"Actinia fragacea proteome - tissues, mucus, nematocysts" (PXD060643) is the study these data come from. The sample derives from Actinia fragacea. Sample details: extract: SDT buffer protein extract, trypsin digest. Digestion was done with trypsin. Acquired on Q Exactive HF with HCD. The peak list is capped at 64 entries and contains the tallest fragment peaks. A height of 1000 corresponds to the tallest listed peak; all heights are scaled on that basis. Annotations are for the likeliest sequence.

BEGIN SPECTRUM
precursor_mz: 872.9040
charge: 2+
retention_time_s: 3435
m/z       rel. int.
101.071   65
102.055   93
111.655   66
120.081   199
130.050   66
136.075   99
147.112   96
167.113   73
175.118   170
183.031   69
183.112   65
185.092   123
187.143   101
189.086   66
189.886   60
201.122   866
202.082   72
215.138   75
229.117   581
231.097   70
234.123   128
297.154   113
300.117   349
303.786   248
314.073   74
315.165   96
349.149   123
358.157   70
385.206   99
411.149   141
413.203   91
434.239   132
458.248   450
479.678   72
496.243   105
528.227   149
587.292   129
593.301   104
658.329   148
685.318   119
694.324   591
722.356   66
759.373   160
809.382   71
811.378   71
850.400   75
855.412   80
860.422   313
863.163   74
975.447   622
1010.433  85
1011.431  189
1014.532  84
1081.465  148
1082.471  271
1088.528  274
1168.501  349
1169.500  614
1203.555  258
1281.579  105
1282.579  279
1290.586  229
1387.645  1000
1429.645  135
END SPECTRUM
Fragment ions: 102.055 is immonium E, 175.118 is y(1), 185.092 is internal PS, 201.122 is a(2), 229.117 is b(2), 300.117 is internal PSD, 358.157 is b(3), 413.203 is internal PSDI, 458.248 is y(3), 528.227 is internal PSDID, 587.292 is y(4), 658.329 is y(5), 685.318 is y(12)-H2O++, 694.324 is y(12)++, 759.373 is y(6), 860.422 is y(7), 975.447 is y(8), 1088.528 is y(9), 1203.555 is y(10), 1290.586 is y(11), 1387.645 is y(12)
Matches:
* DLEPSDIDTTAEPWR (99%)
Modifications: none; Formula: C75H113N19O29; Calculated mass: 1743.7952 Da; Error: -1.0 ppm; Matched intensity: 56%; From protein: F-actin-capping protein subunit alpha (LOC116307558, A0A6P8JA57); Observed mass: 1743.793 Da